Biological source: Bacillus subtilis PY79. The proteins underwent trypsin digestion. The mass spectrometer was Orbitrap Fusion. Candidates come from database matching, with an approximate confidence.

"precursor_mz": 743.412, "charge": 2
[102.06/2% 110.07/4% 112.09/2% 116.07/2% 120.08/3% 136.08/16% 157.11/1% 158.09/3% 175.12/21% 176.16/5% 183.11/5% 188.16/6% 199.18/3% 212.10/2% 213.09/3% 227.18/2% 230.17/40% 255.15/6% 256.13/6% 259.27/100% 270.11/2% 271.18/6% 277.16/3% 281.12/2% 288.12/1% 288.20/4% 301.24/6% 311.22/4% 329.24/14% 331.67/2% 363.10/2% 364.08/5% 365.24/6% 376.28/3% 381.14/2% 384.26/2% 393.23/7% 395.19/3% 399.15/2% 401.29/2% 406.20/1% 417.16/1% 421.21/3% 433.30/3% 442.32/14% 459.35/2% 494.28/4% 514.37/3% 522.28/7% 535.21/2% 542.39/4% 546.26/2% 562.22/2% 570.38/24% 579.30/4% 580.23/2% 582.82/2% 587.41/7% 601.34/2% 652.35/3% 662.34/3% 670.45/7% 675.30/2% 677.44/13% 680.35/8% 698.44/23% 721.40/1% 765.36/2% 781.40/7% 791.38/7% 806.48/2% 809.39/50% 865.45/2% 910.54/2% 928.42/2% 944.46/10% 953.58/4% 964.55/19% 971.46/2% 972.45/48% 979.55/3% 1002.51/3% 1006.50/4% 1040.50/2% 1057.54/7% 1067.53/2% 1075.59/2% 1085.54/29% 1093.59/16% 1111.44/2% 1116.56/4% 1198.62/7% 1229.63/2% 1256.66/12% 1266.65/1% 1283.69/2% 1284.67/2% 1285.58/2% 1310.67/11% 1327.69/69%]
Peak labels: {"809.39": "b5", "972.45": "b6", "230.17": "whole tag", "1085.54": "b7", "175.12": "y1", "964.55": "y8", "136.08": "Imm-Y", "1093.59": "y9", "677.44": "y5", "944.46": "a6", "680.35": "b4", "393.23": "b1", "781.40": "a5", "1198.62": "b8", "522.28": "b2", "791.38": "b5-18", "1057.54": "a7", "365.24": "a1", "271.18": "y2-17", "494.28": "a2", "288.20": "y2", "579.30": "b3", "158.09": "y1-17", "514.37": "y4", "662.34": "b4-18", "652.35": "a4", "401.29": "y3", "806.48": "y6", "102.06": "Imm-E", "270.11": "int. EGT-18", "1075.59": "y9-18", "112.09": "Imm-R-17", "1067.53": "b7-18", "384.26": "y3-17", "406.20": "int. EYL", "157.11": "y1-18", "288.12": "int. EGT", "417.16": "int. EGTE"}
Peptide call: [TMT6plex]-YEGTEYLILR (99%)
Modified residues: a TMT 6/10/11-plex tag on the N-terminus | Calculated mass: 1484.8078 Da | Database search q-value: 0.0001 | Source protein: Co-chaperonin GroES (groES, P28599) | Location: 76-85 | Species: Bacillus subtilis | Measured neutral mass: 1484.809 Da | Order not shown by the fragments: none